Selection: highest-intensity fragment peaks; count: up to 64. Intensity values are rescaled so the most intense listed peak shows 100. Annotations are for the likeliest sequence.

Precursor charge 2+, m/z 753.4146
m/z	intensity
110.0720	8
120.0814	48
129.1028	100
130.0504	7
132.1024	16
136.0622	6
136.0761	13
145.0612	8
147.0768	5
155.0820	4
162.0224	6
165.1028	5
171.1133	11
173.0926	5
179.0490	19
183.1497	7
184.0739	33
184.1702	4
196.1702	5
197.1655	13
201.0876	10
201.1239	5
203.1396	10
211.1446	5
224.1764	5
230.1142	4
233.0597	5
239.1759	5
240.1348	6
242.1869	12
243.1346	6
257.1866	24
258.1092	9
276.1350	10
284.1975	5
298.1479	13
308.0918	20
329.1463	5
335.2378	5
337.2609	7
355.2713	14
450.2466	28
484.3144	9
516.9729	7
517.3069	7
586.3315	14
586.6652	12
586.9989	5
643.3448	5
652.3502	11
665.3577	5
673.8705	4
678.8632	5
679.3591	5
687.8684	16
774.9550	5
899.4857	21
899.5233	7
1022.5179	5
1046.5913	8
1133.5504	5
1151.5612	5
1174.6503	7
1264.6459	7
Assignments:
- 132.1024: y1
- 203.1396: y2
- 1022.5179: y9
- 1151.5612: y10
- 1264.6459: y11
- 242.1869: b2
- 355.2713: b3
- 484.3144: b4
- 899.5233: b8
- 1046.5913: b9
- 1174.6503: b10
- 652.3502: b11 2+
- 687.8684: b12 2+
- 1133.5504: y10-H2O
- 224.1764: b2-H2O
- 337.2609: b3-H2O
- 643.3448: b11-H2O 2+
- 678.8632: b12-H2O 2+
- 679.3591: b12-NH3 2+
- 329.1463: int QEA
- 120.0814: imm(F)
Candidate: KLIESKEAFQEAL, firm, 99%
Modified residues: none
Explained intensity: 29%
Bonds covered: 8 of 12
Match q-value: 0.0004
Protein: Thioredoxin (Txn, P10639)
Residues: 3-15
Precursor neutral mass: 1504.815 Da

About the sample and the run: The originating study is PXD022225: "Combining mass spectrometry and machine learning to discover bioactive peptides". organism=Mus musculus. The workflow contained no protease digestion step. MS2 fragmentation method: HCD.